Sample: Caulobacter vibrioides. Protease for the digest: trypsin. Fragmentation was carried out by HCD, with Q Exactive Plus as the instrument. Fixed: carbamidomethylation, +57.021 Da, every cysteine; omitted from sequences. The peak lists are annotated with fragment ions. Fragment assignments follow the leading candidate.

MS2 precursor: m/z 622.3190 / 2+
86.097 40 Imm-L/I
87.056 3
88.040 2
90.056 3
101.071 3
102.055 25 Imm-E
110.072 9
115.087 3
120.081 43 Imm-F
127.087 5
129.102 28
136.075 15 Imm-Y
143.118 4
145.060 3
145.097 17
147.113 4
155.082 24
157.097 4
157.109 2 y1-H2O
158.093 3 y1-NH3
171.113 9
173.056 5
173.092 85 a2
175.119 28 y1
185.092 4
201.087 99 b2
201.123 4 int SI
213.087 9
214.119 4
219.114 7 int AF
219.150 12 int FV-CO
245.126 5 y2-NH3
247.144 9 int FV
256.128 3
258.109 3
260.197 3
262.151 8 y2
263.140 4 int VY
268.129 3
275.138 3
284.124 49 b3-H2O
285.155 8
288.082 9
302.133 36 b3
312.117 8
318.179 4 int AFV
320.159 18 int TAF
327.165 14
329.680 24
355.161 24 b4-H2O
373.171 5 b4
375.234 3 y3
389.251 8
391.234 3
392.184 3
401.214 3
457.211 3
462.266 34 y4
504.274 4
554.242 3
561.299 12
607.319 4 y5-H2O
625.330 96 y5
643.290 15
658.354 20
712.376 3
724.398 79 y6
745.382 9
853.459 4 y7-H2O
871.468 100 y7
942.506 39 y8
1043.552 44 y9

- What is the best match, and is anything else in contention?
    AETAFVYSISR: 99%

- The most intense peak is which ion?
  The ion at m/z 871.468 is y7, corresponding to the last 7 residues (FVYSISR), charge 1+.

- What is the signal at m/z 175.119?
  m/z 175.119 = y1; the last residue (R), charge 1+.

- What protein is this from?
  Soluble lytic murein transglycosylase SdpA (sdpA, A0A0H3C7P1), residues 527 to 537.

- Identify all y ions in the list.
  y1, y2, y3, y4, y5, y6, y7, y8 and y9.